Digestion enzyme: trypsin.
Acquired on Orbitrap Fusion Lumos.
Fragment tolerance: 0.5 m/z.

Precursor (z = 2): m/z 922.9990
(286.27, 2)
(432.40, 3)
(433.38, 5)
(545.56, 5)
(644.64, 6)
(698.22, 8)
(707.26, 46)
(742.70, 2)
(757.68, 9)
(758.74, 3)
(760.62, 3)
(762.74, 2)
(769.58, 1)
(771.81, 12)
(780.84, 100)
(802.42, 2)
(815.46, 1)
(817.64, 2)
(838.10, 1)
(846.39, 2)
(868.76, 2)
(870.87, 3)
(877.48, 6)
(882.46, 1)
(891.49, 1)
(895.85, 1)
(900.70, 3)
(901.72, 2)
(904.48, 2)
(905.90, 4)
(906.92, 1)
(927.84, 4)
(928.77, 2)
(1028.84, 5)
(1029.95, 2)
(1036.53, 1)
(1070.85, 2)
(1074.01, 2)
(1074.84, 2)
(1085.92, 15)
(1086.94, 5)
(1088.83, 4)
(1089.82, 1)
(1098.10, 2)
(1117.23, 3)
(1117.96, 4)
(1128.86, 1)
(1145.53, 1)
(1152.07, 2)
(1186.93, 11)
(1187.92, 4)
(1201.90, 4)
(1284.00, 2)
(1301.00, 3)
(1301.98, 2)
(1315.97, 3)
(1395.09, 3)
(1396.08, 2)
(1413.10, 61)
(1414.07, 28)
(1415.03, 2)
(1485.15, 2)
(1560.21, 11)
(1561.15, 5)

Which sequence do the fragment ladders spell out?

Since the precursor at m/z 922.9990 has charge 2+, its neutral mass is 1843.983 Da.

Here is the y series, read from the C-terminus and starting from water plus a proton (19.018):
y ion 432.40: +413.38 = a stretch of undetermined residues
y ion 545.56: +113.16 = L/I
y ion 644.64: +99.08 = V
y ion 757.68: +113.04 = L/I
y ion 870.87: +113.19 = L/I
y ion 927.84: +56.97 = G
y ion 1028.84: +101.00 = T
y ion 1085.92: +57.08 = G
y ion 1186.93: +101.01 = T
y ion 1315.97: +129.04 = E
y ion 1413.10: +97.13 = P
y ion 1560.21: +147.11 = F
Last y -> MH+ (whole peptide): 284.78 = perhaps E + R, or V + W (order unknown)

b series, read from the N-terminus, beginning at a proton (1.007):
b2 286.27: +285.26 = perhaps E + R, or V + W (order unknown)
b3 433.38: +147.11 = F
b ion 760.62: +327.24 = a stretch of undetermined residues
b ion 1088.83: +328.21 = a stretch of undetermined residues
b ion 1201.90: +113.07 = L/I
b ion 1301.00: +99.10 = V
b ion 1414.07: +113.07 = L/I
Mass difference, last b ion to MH+ minus H2O: 412.91 = a stretch of undetermined residues

Reading, N- to C-terminus: <gap 285.26>FPETGTGLLVL<gap 413.38> (unresolved stretches are given as masses). I and L are not distinguished.

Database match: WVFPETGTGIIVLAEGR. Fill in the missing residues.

- WV: calculated 285.148, observed 285.26
- AEGR: calculated 413.202, observed 413.38
The peptide's calculated mass is 1843.983 Da.

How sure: confident
Peaks accounted for:
* 432.40 = y4
* 545.56 = y5 +L
* 644.64 = y6 +V
* 757.68 = y7 +I
* 870.87 = y8 +I
* 927.84 = y9 +G
* 1028.84 = y10 +T
* 1085.92 = y11 +G
* 1186.93 = y12 +T
* 1315.97 = y13 +E
* 1413.10 = y14 +P
* 707.26 = y14++
* 1560.21 = y15 +F
* 780.84 = y15++
* 286.27 = b2 +WV
* 433.38 = b3 +F
* 760.62 = b6 +PET
* 1088.83 = b10
* 1201.90 = b11 +I
* 1301.00 = b12 +V
* 1414.07 = b13 +L
* 1395.09 = y14-H2O
* 698.22 = y14-H2O++
* 771.81 = y15-H2O++
* 742.70 = b6-H2O
* 900.70 = b8-H2O
* 758.74 = y7 isotope
* 901.72 = b8-H2O isotope
* 928.77 = y9 isotope
* 1029.95 = y10 isotope
* 1086.94 = y11 isotope
* 1089.82 = b10 isotope
* 1187.92 = y12 isotope
* 1301.98 = b12 isotope
* 1415.03 = b13 isotope
* 1561.15 = y15 isotope